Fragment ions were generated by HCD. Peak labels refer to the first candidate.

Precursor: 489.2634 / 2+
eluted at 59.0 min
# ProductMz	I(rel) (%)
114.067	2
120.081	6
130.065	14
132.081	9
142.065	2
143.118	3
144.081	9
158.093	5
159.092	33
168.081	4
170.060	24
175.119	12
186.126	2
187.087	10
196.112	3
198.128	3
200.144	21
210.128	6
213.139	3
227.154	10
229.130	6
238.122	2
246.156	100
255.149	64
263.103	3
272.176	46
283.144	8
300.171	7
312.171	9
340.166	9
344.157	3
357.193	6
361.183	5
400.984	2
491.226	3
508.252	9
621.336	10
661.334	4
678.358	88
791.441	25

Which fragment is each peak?
175.119,y1
246.156,y2
361.183,y3
508.252,y4
621.336,y5
678.358,y6
791.441,y7
300.171,b2
357.193,b3
158.093,y1-NH3
229.130,y2-NH3
344.157,y3-NH3
491.226,y4-NH3
661.334,y6-NH3
272.176,a2
263.103,int(FD)
120.081,Imm-F
159.092,Imm-W

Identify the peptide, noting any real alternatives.
WLGLFDAR
Est. probability: 99%

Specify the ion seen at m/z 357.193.
The ion b3 gives the peak at m/z 357.193; it corresponds to the first 3 residues (WLG), charge 1+.

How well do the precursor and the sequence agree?
Theoretical m/z = 489.2638, thus error = -0.8 ppm.